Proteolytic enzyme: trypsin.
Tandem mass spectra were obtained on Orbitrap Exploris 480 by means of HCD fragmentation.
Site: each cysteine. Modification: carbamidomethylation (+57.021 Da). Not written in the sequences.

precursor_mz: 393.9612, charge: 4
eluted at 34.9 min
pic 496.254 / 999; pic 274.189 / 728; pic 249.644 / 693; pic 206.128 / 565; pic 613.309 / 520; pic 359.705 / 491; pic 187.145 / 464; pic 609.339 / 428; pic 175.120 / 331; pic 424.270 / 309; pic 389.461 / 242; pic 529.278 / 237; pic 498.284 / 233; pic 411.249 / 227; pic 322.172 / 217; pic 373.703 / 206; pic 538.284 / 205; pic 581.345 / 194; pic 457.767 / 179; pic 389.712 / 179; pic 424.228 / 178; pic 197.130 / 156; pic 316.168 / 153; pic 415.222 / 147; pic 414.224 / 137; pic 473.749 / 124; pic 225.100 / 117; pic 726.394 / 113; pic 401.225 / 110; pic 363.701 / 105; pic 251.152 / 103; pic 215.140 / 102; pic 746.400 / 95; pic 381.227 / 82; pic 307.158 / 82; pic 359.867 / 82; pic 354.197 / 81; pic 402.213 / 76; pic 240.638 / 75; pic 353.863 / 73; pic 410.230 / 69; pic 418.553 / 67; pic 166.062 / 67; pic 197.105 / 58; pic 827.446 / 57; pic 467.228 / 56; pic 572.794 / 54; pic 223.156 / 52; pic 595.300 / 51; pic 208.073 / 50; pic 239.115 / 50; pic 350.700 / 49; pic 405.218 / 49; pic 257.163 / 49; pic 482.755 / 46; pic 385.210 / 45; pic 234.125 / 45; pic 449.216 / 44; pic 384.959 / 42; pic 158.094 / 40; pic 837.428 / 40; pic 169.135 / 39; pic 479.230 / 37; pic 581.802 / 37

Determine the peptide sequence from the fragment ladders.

The neutral mass is 1571.816 Da for the 4+ precursor at m/z 393.9612.

y ions: C-terminus first, starting mass water plus a proton (19.018):
y1 175.120: +156.102 = R
y2 274.189: +99.069 = V
y3 411.249: +137.060 = H
y4 498.284: +87.035 = S
y5 613.309: +115.025 = D
y6 726.394: +113.085 = L/I
y7 827.446: +101.052 = T
End of the y ladder to MH+: 745.38 = a gap that this step does not resolve

b fragments, read from the N-terminus, starting with one proton (1.007):
b? 381.227: +380.220 = a gap that this step does not resolve
b? 496.254: +115.027 = D
b? 609.339: +113.085 = L/I
b? 746.400: +137.061 = H

Sequence with mass gaps: [380.220 Da]DLHTLDSHVR. L = Leu or Ile.

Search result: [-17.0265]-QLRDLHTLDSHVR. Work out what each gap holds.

380.220 Da is [-17.0265]-QLR, whose residues add up to 380.217.
The whole peptide comes to 1571.817 Da, against 1571.816 measured.

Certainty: 0.99
Ions assigned:
ion	m/z
y1	175.120
y2	274.189
y3	411.249
y3^2	206.128
y4	498.284
y4^2	249.644
y5	613.309
y5^2	307.158
y6	726.394
y6^2	363.701
y7	827.446
y7^2	414.224
y8^2	482.755
y8^3	322.172
y9^3	359.867
b3	381.227
b4	496.254
b5	609.339
b6	746.400
b6^2	373.703
b7^2	424.228
b9^2	538.284
b10^2	581.802
y1-17	158.094
y2-17	257.163
y4-18^2	240.638
y5-18	595.300
y7-18^2	405.218
y8-18^2	473.749
b4-17	479.230
b7-18^2	415.222
b9-18^2	529.278
b10-18^2	572.794
a2	197.130
a5	581.345
p-18^4	389.461
p-17^4	389.712
int TL-28	187.145
int SH-28	197.105
int TL	215.140
int LH-28	223.156
int SH	225.100
int HT	239.115
int LH	251.152
int DLHT	467.228